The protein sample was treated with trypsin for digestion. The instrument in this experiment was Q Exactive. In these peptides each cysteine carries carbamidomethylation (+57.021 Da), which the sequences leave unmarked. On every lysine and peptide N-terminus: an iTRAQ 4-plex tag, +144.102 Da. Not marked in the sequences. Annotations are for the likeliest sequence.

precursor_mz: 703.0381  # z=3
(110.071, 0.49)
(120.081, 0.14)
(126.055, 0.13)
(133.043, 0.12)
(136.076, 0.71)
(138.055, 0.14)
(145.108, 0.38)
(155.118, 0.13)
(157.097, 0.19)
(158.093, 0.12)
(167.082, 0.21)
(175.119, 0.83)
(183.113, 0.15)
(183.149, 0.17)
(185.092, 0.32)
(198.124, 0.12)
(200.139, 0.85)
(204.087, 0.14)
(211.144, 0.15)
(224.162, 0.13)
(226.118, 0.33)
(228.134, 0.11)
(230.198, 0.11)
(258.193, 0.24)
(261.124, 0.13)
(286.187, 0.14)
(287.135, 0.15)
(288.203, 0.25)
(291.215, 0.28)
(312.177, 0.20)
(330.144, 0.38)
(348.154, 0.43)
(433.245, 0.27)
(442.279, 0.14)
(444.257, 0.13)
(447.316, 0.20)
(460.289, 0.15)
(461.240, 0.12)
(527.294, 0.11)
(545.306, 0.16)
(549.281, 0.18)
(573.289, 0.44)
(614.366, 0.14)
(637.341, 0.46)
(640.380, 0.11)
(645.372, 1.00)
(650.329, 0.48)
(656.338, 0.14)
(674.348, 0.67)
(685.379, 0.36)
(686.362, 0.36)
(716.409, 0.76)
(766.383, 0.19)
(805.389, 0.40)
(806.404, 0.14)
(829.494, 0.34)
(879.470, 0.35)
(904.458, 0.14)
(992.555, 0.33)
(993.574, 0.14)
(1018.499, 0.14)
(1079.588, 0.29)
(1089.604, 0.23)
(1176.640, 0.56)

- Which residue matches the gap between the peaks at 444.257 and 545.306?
  It works out to 101.049, which fits threonine (T) (residue mass 101.048).

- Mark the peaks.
  175.119 is y1, 312.177 is y2, 637.341 is y5, 766.383 is y6, 879.470 is y7, 992.555 is y8, 1089.604 is y9, 444.257 is b3, 545.306 is b4, 674.348 is b5, 805.389 is b6, 904.458 is b7, 1018.499 is b8, 158.093 is y1-NH3, 527.294 is b4-H2O, 656.338 is b5-H2O, 110.071 is H immonium, 145.108 is intact tag

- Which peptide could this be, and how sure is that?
  VEATEMVNPLLEPVEHR (firm)

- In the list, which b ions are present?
  b3, b4, b5, b6, b7 and b8.